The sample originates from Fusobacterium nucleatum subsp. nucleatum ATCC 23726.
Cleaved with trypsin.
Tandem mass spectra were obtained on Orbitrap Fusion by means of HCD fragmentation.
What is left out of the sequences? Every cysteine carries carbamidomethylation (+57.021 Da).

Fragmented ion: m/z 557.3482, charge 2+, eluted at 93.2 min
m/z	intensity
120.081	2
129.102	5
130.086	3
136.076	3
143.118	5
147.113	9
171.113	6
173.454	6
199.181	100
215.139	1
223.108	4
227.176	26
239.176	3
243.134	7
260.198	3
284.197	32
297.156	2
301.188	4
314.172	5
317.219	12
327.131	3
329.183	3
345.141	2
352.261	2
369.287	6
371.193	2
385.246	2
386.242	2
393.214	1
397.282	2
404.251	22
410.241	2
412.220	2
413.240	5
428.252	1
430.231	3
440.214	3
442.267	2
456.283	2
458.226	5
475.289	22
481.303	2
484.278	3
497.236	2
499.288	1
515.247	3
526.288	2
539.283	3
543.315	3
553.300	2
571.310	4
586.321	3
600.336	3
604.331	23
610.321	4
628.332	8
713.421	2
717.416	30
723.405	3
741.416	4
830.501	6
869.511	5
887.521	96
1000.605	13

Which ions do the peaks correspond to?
{"147.113": "y1", "260.198": "y2", "317.219": "y3", "404.251": "y4", "475.289": "y5", "604.331": "y6", "717.416": "y7", "830.501": "y8", "887.521": "y9", "1000.605": "y10", "227.176": "b2", "284.197": "b3", "397.282": "b4", "129.102": "y1-H2O", "130.086": "y1-NH3", "386.242": "y4-H2O", "586.321": "y6-H2O", "869.511": "y9-H2O", "199.181": "a2", "369.287": "a4", "143.118": "int. IG-CO", "171.113": "int. IG", "215.139": "int. LE-CO", "243.134": "int. LE", "314.172": "int. LEA", "329.183": "int. ASGI", "345.141": "int. EASG", "413.240": "int. GLLE"}

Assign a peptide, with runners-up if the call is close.
IIGLLEASGIK [0.99]

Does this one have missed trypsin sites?
No, none.

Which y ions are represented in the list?
y1, y2, y3, y4, y5, y6, y7, y8, y9 and y10.

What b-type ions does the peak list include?
b2, b3 and b4.

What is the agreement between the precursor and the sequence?
m/z calculated: 557.3475. Resulting error: +1.2 ppm.